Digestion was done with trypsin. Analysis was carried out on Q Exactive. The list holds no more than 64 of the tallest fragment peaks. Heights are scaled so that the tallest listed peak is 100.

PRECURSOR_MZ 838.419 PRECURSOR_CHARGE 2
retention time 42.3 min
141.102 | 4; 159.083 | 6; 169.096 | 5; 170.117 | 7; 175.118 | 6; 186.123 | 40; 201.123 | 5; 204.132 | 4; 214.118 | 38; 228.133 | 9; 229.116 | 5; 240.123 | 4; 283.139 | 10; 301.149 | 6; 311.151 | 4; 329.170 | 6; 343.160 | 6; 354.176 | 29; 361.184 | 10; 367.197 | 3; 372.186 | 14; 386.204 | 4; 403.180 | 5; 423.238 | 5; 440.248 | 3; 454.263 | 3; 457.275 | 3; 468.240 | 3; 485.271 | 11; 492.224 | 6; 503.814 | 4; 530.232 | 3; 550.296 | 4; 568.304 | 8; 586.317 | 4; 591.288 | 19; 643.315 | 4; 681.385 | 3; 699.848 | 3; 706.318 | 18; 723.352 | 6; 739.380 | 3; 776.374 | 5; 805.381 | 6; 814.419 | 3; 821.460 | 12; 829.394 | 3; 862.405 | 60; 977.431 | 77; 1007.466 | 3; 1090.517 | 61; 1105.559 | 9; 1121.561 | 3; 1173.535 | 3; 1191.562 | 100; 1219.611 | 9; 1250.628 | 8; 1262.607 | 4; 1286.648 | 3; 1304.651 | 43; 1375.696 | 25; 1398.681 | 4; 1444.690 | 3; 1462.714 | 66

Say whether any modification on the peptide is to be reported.
No, nothing to report.

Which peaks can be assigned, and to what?
175.118: y1 +R; 361.184: y3 +GE; 492.224: y4 +M; 591.288: y5 +V; 706.318: y6 +D; 805.381: y7 +V; 862.405: y8 +G; 977.431: y9 +D; 1090.517: y10 +L; 1191.562: y11 +T; 1304.651: y12 +L; 1462.714: y14 +SA; 214.118: b2 +NV; 301.149: b3 +S; 372.186: b4 +A; 485.271: b5 +L; 586.317: b6 +T; 814.419: b8 +LD; 1444.690: y14-H2O; 723.352: y14-NH3++; 283.139: b3-H2O; 354.176: b4-H2O; 468.240: b5-NH3; 568.304: b6-H2O; 681.385: b7-H2O; 186.123: a2; 457.275: a5; 201.123: internal LD-CO; 229.116: internal LD

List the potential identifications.
NVSALTLDGVDVMGER
Confidence: 99%
Competing matches: none in contention

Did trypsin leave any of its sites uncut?
No.